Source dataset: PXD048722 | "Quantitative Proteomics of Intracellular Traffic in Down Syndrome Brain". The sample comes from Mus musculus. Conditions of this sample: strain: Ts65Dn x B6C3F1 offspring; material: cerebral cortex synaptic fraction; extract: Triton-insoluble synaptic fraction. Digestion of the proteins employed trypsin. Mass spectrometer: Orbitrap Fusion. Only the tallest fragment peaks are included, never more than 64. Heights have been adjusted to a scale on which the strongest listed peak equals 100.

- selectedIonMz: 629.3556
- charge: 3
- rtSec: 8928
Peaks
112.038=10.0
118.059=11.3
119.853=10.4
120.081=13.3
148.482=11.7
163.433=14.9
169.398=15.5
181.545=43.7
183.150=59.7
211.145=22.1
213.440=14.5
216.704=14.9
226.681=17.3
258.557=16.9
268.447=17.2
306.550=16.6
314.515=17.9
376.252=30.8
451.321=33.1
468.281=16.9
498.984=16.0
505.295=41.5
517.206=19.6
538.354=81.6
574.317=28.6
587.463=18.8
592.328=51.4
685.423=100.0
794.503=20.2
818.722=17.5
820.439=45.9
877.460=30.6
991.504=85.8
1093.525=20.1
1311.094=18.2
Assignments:
- y1 +K(tmtpro), 451.321
- y2 +S, 538.354
- y3 +F, 685.423
- b1 +(tmtpro)-A, 376.252
- b2 +E, 505.295
- b3 +S, 592.328
- b5 +LN(deam), 820.439
- b6 +G, 877.460
- b7 +N, 991.504
- b3-H2O, 574.317
- int(PL-CO), 183.150
- int(PL), 211.145
- imm F, 120.081
First choice: (tmtpro)-AESLN(deam)GNPLFSK(tmtpro)
How sure: confident
Other possibilities: nothing close
Modified residues: a TMTpro tag on the N-terminus, deamidation on N5 and a TMTpro tag on K12 | Share of listed intensity explained: 62% | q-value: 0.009 | From protein: Ferrochelatase, mitochondrial (Fech, P22315) | Residues: 367-378 | Residues whose order the peaks leave open: L4-N5, P8-L9